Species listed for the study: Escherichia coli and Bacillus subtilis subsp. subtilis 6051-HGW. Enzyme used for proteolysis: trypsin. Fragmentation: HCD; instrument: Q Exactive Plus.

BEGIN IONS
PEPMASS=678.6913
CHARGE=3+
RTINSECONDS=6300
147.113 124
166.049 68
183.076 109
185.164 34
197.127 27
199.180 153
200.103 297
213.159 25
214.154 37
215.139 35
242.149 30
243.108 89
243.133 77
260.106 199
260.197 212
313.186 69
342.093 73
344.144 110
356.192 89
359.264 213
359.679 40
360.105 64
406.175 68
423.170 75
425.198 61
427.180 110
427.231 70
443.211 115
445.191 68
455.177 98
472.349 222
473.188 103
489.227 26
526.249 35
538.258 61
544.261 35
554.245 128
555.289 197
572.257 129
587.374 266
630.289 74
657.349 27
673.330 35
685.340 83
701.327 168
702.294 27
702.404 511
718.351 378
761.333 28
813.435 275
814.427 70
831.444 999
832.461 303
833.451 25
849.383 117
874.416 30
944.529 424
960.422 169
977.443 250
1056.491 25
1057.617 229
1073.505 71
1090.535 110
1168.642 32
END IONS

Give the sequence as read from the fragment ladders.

Since the precursor at m/z 678.6913 has charge 3+, its neutral mass is 2033.052 Da.

y ladder (C-terminus first), start = water + proton (19.018):
y1 147.113: +128.095 = K
y2 260.197: +113.084 = L/I
y3 359.264: +99.067 = V
y4 472.349: +113.085 = L/I
y5 587.374: +115.025 = D
y6 702.404: +115.030 = a gap consistent with D
y7 831.444: +129.040 = E
y8 944.529: +113.085 = L/I
y9 1057.617: +113.088 = L/I
Taking the last y ion from MH+ leaves 976.44 = residues not identified by this step

b fragments, read from the N-terminus, starting with one proton (1.007):
b2 200.103: +199.096 = possibly A + Q
b3 313.186: +113.083 = L/I
b4 427.231: +114.045 = N
b5 555.289: +128.058 = Q
b6 718.351: +163.062 = Y
b7 849.383: +131.032 = M
b8 977.443: +128.060 = Q
b9 1090.535: +113.092 = L/I

These singly charged ions give only part of the sequence: (199.096 Da)LNQYMQLLE(115.030 Da)DLVLK. I and L are not distinguished.

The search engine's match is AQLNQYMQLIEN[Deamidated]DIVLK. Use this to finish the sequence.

AQ weighs 199.096, for the gap of 199.096.
N[Deamidated] weighs 115.027, for the gap of 115.030.
The whole peptide comes to 2033.050 Da, against 2033.052 measured.

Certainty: 0.99
Fragment ions: 147.113 [y1]; 260.197 [y2]; 359.264 [y3]; 472.349 [y4]; 587.374 [y5]; 702.404 [y6]; 831.444 [y7]; 944.529 [y8]; 1057.617 [y9]; 200.103 [b2]; 313.186 [b3]; 427.231 [b4]; 555.289 [b5]; 718.351 [b6]; 849.383 [b7]; 977.443 [b8]; 1090.535 [b9]; 813.435 [y7-H2O]; 814.427 [y7-NH3]; 1168.642 [y10-NH3]; 183.076 [b2-NH3]; 538.258 [b5-NH3]; 701.327 [b6-NH3]; 960.422 [b8-NH3]; 1073.505 [b9-NH3]; 185.164 [int. IV-CO]; 213.159 [int. IV]; 214.154 [int. QL-CO]; 215.139 [int. IE-CO]; 242.149 [int. QL]; 243.108 [int. NQ]; 243.133 [int. IE]; 260.106 [int. MQ]; 342.093 [int. EN[Deamidated]D-H2O]; 344.144 [int. N[Deamidated]DI]; 356.192 [int. QLN]; 360.105 [int. EN[Deamidated]D]; 423.170 [int. QYM]; 443.211 [int. N[Deamidated]DIV]; 473.188 [int. IEN[Deamidated]D]